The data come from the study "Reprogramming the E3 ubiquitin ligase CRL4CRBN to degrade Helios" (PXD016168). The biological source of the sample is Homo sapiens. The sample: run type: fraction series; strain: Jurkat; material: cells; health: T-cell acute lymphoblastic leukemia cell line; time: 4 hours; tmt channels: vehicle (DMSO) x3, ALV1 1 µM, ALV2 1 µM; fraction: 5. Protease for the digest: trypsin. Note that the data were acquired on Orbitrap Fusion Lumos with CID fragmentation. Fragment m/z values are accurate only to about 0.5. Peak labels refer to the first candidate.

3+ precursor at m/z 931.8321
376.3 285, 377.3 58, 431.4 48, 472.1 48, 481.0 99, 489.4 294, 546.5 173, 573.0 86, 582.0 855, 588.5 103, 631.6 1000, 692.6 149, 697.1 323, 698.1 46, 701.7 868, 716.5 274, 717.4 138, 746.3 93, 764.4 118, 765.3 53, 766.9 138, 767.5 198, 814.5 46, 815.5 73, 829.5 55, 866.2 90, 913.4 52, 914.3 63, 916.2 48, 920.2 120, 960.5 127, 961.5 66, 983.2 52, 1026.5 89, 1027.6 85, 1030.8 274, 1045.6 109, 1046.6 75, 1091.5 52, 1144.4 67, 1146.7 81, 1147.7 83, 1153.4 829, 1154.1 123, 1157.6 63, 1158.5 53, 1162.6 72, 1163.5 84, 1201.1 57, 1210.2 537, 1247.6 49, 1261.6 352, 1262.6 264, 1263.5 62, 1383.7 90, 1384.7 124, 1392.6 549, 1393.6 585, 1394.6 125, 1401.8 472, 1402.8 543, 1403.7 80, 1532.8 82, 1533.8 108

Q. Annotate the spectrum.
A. 376.3 = y1 +K(+229.16) | 489.4 = y2 +L | 588.5 = y3 +V | 716.5 = y4 +Q | 829.5 = y5 +I | 1045.6 = y7 +DT | 1146.7 = y8 +T | 1247.6 = y9 +T | 1401.8 = y11 +PG | 701.7 = y11^2 | 1532.8 = y12 +M | 766.9 = y12^2 | 764.4 = b6 | 960.5 = b8 +PV | 481.0 = b8^2 | 1091.5 = b9 +M | 546.5 = b9^2 | 1162.6 = b10 +A | 582.0 = b10^2 | 1261.6 = b11 +V | 631.6 = b11^2 | 1392.6 = b12 +M | 697.1 = b12^2 | 983.2 = b18^2 | 1153.4 = b21^2 +IQV | 1383.7 = y11-H2O | 692.6 = y11-H2O^2 | 746.3 = b6-H2O | 815.5 = b15-H2O^2 | 866.2 = b16-H2O^2 | 377.3 = y1 13C | 717.4 = y4 13C | 765.3 = b6 13C | 961.5 = b8 13C | 1046.6 = y7 13C | 1262.6 = b11 13C | 1393.6 = b12 13C

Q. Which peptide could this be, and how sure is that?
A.
- (+229.16)-STSDGSPVMAVMPGTTDTIQVLK(+229.16), very strong, 99%